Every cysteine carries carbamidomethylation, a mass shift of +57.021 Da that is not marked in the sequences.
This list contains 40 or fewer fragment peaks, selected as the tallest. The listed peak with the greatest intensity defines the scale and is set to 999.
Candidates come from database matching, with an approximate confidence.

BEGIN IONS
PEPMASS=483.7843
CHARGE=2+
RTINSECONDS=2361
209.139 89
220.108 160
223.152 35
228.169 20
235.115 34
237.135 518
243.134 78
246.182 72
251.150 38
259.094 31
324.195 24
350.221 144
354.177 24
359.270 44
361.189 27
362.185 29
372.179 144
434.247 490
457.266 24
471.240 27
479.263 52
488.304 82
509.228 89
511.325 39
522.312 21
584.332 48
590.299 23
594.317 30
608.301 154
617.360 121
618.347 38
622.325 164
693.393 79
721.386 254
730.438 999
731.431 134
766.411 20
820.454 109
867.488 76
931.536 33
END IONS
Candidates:
  VHLEELVK, 0.99
Precursor mass error: -0.6 ppm; Share of listed intensity explained: 78%; Backbone bonds with an ion: 7 of 7; Measured neutral mass: 965.554 Da
Peaks accounted for: 209.139: a2, 237.135: b2, 243.134: int. LE, 246.182: y2, 251.150: int. HL, 259.094: int. EE, 350.221: b3, 359.270: y3, 372.179: int. LEE, 434.247: y7++, 479.263: b4, 488.304: y4, 590.299: b5-H2O, 608.301: b5, 617.360: y5, 693.393: a6, 721.386: b6, 730.438: y6, 820.454: b7, 867.488: y7

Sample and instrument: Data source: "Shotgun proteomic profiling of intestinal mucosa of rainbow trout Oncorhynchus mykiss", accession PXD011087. Species: Oncorhynchus mykiss. Experimental condition: material: posterior intestinal mucosa; treatment: Yersinia ruckeri biotype 2 (A7959-11) bath exposure; time: 3 days post exposure; extract: FASP tryptic digest. The protease used was trypsin. Instrument of acquisition: TripleTOF 5600.